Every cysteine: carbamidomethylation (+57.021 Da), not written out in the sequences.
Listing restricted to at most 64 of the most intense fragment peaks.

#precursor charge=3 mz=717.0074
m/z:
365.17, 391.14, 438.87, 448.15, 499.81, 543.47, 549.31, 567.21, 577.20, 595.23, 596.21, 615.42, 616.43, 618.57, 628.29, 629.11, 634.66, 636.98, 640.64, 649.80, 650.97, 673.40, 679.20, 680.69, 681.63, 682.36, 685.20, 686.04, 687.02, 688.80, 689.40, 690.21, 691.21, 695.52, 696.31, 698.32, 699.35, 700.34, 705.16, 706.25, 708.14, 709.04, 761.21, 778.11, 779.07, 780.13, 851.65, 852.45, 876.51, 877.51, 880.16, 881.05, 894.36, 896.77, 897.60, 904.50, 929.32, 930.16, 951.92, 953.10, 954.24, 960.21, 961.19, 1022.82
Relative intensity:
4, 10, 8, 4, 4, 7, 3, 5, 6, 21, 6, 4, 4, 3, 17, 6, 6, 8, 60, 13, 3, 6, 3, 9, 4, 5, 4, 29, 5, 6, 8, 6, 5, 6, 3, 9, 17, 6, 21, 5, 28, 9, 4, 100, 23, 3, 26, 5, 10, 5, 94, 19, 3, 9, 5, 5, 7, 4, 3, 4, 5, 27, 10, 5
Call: DDCGFLADGLSGLNVHIAM(+15.99)K
Chance of being right: 0.99
Next best: none found
Modified residues: oxidation on M19
Elemental formula: C91H145N25O31S2
Calculated monoisotopic mass: 2147.9980 Da
Explained intensity: 58%
Cleavages seen: 9 of 19
Cleavage: one end was not made by the enzyme
Order taken from the database: G9-V15, H16-I17, A18-K20
Peak identities: y3 = 365.17; b3 = 391.14; b4 = 448.15; b5 = 595.23; b5 M+1 = 596.21; y5 = 615.42; y12^2 = 628.29; y18^3 = 640.64; y13^2 = 686.04; b6 = 708.14; b6 M+1 = 709.04; b7-H2O = 761.21; y15^2 = 778.11; y16^2 = 851.65; y17^2 = 880.16; b8 = 894.36; y18^2 = 960.21

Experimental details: Sample conditions: run type: standard; material: synthetic tryptic peptide pool. Instrument = Orbitrap Fusion ETD; fragmentation = CID. Low-resolution MS/MS; allow 0.5 m/z on fragment masses. The sample consists of synthetic peptides.